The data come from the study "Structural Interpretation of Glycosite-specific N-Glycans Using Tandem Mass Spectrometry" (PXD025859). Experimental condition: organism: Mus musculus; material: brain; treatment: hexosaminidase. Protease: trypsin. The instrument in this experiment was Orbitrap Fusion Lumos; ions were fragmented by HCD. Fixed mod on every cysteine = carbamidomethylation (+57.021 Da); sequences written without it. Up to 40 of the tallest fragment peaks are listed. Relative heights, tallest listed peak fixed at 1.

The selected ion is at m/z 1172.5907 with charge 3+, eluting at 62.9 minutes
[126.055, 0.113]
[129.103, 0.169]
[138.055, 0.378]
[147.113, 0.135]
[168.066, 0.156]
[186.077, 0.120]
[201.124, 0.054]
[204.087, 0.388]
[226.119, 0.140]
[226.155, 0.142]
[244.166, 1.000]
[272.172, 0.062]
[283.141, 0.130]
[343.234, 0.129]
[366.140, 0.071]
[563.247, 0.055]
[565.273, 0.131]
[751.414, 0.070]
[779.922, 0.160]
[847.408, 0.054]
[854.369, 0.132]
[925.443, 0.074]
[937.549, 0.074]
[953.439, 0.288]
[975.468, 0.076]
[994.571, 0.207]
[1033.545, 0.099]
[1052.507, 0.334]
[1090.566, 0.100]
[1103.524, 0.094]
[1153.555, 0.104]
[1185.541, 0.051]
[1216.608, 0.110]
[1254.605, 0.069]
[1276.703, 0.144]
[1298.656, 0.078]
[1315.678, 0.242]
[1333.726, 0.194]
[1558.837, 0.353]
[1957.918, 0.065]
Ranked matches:
- KFGDDYQVVTTSSSGSGLQPQGPGQGPQQQLVPK 90%
PTMs: none
Formula: C152H239N43O53
Precursor mass error: +5.0 ppm
Cleavages seen: 14 of 33
Measured neutral mass: 3514.750 Da
Stretches of unproven order: K1-D5, Y6-Q7, S12-Q19, P20-Q21, P23-Q25, P27-L31
Fragment ions:
ion	m/z
y1	147.113
y2	244.166
y3	343.234
y8	937.549
y9	994.571
y12	1276.703
y13	1333.726
y15	1558.837
y15^2+	779.922
b5	563.247
b7	854.369
b8	953.439
b9	1052.507
b10	1153.555
b11	1254.605
b19	1957.918
y1-H2O	129.103
y2-H2O	226.155
a8	925.443
VT internal	201.124
QP internal	226.119
PQG internal	283.141
PQGPGQ internal	565.273